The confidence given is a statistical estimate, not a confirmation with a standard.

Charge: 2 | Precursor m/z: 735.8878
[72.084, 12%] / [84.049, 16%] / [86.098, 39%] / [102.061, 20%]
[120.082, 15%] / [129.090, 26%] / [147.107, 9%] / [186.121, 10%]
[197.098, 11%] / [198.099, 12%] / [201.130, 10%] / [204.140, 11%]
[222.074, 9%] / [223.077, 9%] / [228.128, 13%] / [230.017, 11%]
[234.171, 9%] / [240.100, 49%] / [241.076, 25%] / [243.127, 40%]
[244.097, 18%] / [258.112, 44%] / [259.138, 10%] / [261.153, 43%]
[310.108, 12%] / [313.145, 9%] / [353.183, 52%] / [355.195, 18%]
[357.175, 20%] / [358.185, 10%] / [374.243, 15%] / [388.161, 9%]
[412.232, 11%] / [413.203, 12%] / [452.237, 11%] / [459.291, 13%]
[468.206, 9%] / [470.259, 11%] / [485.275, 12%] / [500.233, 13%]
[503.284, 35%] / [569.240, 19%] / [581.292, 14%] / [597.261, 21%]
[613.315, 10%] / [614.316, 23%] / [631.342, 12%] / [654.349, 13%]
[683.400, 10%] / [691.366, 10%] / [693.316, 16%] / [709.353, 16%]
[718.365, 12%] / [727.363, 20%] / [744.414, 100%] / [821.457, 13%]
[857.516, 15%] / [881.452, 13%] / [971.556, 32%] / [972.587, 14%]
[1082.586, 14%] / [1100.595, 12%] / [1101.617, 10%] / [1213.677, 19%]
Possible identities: {"EQLENILQEIGGK": 0.99}
Precursor mass error: -7.8 ppm
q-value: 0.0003
Source protein: Mitochondrial-processing peptidase subunit beta (LOC100579052, A0A7M7GJS1)
Residues: 55-67
Organism: Apis mellifera
Residues the ladder does not order: E1-Q2, G12-K13
Ions assigned: 86.098 [imm(L/I)], 186.121 [y2-H2O+], 204.140 [y2+], 240.100 [b2-H2O+], 241.076 [b2-NH3+], 244.097 [int(EN)], 258.112 [b2+], 261.153 [y3+], 353.183 [b3-H2O+], 357.175 [int(LEN)], 374.243 [y4+], 470.259 [int(LENI)], 485.275 [y5-H2O+], 500.233 [b4+], 503.284 [y5+], 597.261 [b5-NH3+], 613.315 [y6-H2O+], 614.316 [y6-NH3+], 631.342 [y6+], 709.353 [b6-H2O+], 727.363 [b6+], 744.414 [y7+], 857.516 [y8+], 971.556 [y9+], 1082.586 [y10-H2O+], 1100.595 [y10+], 1101.617 [y10+ isotope], 1213.677 [y11+]

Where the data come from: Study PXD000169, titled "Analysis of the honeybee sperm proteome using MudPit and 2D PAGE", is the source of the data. This sample is of Apis mellifera origin. Digest: trypsin.